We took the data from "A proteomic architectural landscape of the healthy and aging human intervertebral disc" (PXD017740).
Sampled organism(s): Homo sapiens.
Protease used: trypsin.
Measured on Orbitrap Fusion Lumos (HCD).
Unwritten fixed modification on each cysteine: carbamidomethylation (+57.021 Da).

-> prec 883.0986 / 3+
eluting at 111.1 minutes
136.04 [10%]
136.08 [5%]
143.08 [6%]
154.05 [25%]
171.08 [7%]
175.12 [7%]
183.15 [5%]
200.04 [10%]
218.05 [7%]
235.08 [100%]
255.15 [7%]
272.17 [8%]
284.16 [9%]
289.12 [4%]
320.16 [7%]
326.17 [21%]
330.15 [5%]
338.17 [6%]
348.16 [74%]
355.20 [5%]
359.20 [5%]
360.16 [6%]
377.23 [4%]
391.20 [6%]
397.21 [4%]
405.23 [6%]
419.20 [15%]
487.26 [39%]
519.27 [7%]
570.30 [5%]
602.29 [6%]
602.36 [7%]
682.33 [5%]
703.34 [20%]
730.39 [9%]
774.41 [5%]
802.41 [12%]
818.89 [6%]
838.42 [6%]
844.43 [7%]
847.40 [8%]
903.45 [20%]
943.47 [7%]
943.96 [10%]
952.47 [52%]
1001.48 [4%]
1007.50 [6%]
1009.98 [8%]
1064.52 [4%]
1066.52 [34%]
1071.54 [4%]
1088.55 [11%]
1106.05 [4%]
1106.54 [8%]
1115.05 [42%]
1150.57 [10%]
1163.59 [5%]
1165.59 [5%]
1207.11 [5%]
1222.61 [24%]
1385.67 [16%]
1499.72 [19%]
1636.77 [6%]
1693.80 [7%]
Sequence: SM[Oxidation]LAPLDPLGHNYGVYTVTDQSPR - very high
Modifications: oxidation on M2
Calculated monoisotopic mass: 2646.2748 Da
Share of listed intensity explained: 81%
Cleavages seen: 20 of 23
Labelled peaks: 136.08 [immonium Y] | 171.08 [b2-64] | 175.12 [y1] | 235.08 [b2] | 255.15 [y2-17] | 272.17 [y2] | 284.16 [b3-64] | 320.16 [a3] | 326.17 [internal PLD] | 330.15 [b3-18] | 348.16 [b3] | 355.20 [b4-64] | 359.20 [y3] | 391.20 [a4] | 397.21 [internal APLD] | 405.23 [internal PLGH] | 419.20 [b4] | 487.26 [y4] | 519.27 [internal PLGHN] | 602.29 [y5] | 682.33 [internal PLGHNY] | 703.34 [y6] | 802.41 [y7] | 818.89 [y14^2+] | 847.40 [y15^2+] | 903.45 [y8] | 943.47 [y17-18^2+] | 943.96 [y17-17^2+] | 952.47 [y17^2+] | 1009.98 [y18^2+] | 1066.52 [y9] | 1106.05 [y20-18^2+] | 1106.54 [y20-17^2+] | 1115.05 [y20^2+] | 1150.57 [y21^2+] | 1165.59 [y10] | 1207.11 [y22^2+] | 1222.61 [y11] | 1385.67 [y12] | 1499.72 [y13] | 1636.77 [y14] | 1693.80 [y15]